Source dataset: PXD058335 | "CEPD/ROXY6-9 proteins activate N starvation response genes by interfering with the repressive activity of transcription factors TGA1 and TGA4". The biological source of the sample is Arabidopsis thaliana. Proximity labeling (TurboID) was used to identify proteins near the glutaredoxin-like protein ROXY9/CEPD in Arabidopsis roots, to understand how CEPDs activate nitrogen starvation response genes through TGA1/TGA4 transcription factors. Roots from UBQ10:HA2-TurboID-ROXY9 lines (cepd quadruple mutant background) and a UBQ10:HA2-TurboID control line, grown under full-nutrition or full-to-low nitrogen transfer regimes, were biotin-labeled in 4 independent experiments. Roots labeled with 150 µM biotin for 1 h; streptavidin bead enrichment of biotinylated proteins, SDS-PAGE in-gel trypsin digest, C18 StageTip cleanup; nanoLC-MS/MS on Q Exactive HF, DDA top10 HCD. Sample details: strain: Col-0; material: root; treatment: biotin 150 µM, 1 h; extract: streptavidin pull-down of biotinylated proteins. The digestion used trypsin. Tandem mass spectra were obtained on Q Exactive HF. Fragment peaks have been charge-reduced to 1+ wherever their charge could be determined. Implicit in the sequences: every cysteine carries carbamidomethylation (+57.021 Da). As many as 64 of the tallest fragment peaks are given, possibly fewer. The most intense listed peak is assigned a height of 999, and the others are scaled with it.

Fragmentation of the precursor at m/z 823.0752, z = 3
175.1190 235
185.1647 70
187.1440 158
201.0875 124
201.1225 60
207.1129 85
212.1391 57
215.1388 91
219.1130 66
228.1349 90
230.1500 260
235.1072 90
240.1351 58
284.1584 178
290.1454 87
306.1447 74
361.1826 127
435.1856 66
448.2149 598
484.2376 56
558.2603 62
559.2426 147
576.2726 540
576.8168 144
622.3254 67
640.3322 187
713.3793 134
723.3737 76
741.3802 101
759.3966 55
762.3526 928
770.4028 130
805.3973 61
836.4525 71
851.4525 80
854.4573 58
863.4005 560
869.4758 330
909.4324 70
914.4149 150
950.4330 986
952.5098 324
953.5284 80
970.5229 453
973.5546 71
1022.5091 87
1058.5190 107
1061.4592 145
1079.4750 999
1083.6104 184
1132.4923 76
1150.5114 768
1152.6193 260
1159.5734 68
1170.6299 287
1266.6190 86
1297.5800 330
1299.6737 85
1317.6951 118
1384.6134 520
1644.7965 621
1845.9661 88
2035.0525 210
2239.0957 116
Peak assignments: y1 +R 175.12, y2 +D 290.15, y3 +A 361.18, y4 +S 448.21, y5 +Q 576.27, y6 +W 762.35, y7 +T 863.40, y8 +S 950.43, y9 +E 1079.48, y10 +A 1150.51, y11 +F 1297.58, y12 +S 1384.61, b2 +TK 230.15, b7 713.38, b8 +G 770.40, b9 +V 869.48, b10 +T 970.52, b11 +I 1083.61, b12 +S 1170.63, b13 +F 1317.70, b15^2+ +AE 759.40, y5-H2O 558.26, y5-NH3 559.24, y9-H2O 1061.46, y10-H2O 1132.49, b2-H2O 212.14, b10-H2O 952.51, b12-H2O 1152.62, b12-H2O^2+ 576.82, int. TL-CO 187.14, int. AE 201.09, int. VT 201.12, int. SF-CO 207.11, int. TL 215.14, int. FA 219.11, int. SF 235.11, int. SFA 306.14, int. SFAE 435.19, int. PDGTL 484.24
Candidates:
  TKPDGTLGVTISFAESTWQSADR (very high, 99%)
Elemental formula: C107H167N29O38
Theoretical neutral mass: 2466.2027 Da
Matched intensity: 79%
Neutral mass: 2466.204 Da